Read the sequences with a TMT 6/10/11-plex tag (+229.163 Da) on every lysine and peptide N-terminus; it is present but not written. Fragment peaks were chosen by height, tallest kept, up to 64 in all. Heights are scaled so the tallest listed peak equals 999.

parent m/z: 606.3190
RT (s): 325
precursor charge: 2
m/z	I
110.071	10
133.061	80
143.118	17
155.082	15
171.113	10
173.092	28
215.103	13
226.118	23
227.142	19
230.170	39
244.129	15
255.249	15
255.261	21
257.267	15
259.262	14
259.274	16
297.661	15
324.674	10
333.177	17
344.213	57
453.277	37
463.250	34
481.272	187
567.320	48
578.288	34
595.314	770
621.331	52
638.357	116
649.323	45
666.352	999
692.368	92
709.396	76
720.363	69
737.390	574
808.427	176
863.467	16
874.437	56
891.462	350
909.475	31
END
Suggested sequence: NHNAAATAVN, very strong
Modifications: only the fixed ones
Elemental formula: C47[13C]4H83N16[15N]O17
Precursor mass error: -1.9 ppm
Intensity explained: 91%
Bond coverage: 8 of 9
Termini: one end was not made by the enzyme
Residues the ladder does not order: A8-V9
Peak identities: 133.061 = y1 | 344.213 = b1 | 481.272 = b2 | 595.314 = b3 | 666.352 = b4 | 737.390 = b5 | 808.427 = b6 | 909.475 = b7 | 215.103 = y2-NH3 | 578.288 = b3-NH3 | 649.323 = b4-NH3 | 720.363 = b5-NH3 | 891.462 = b7-H2O | 453.277 = a2 | 567.320 = a3 | 638.357 = a4 | 709.396 = a5 | 143.118 = int(AV-CO) | 155.082 = int(AT-H2O) | 171.113 = int(AV) | 173.092 = int(AT) | 226.118 = int(AAT-H2O) | 244.129 = int(AAT) | 110.071 = imm(H) | 230.170 = cleaved tag

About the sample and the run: Species: Lathyrus oleraceus subsp. oleraceus. Recorded for this sample: material: seed protein isolate. Proteins were subjected to digestion with trypsin. Spectra were acquired on Q Exactive.